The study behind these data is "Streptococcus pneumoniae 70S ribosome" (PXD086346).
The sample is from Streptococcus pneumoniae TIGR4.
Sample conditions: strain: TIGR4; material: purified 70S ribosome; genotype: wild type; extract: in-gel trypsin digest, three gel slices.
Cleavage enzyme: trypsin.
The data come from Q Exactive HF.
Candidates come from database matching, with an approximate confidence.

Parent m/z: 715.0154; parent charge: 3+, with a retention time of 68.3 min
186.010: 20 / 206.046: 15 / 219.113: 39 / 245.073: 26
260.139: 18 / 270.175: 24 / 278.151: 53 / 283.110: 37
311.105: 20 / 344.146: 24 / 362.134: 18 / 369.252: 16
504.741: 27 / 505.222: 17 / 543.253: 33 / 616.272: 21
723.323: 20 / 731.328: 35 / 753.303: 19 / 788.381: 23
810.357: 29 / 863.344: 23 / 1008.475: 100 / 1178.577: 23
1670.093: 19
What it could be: {"M[Oxidation]YDEVVVLGLPTSSKDDMK": "90%"}
Elemental formula: C92H151N21O33S2
Precursor mass error: +0.9 ppm
Explained intensity: 59%
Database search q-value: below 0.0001
Source protein: PTS system sucrose-specific EIIBCA component (SP_1722, A0A0H2UR65)
Location: 73-91
Measured neutral mass: 2142.024 Da
Peaks accounted for:
186.010: 20 (unassigned) / 206.046: 15 (unassigned) / 219.113: 39 (unassigned) / 245.073: 26 (unassigned)
260.139: 18 (y2-H2O) / 270.175: 24 (unassigned) / 278.151: 53 (y2) / 283.110: 37 (a2)
311.105: 20 (b2) / 344.146: 24 (int. DEV) / 362.134: 18 (b3-CH4SO) / 369.252: 16 (unassigned)
504.741: 27 (y9^2+) / 505.222: 17 (unassigned) / 543.253: 33 (unassigned) / 616.272: 21 (unassigned)
723.323: 20 (y6) / 731.328: 35 (unassigned) / 753.303: 19 (b6) / 788.381: 23 (b7-CH4SO)
810.357: 29 (y7) / 863.344: 23 (unassigned) / 1008.475: 100 (y9) / 1178.577: 23 (y11)
1670.093: 19 (unassigned)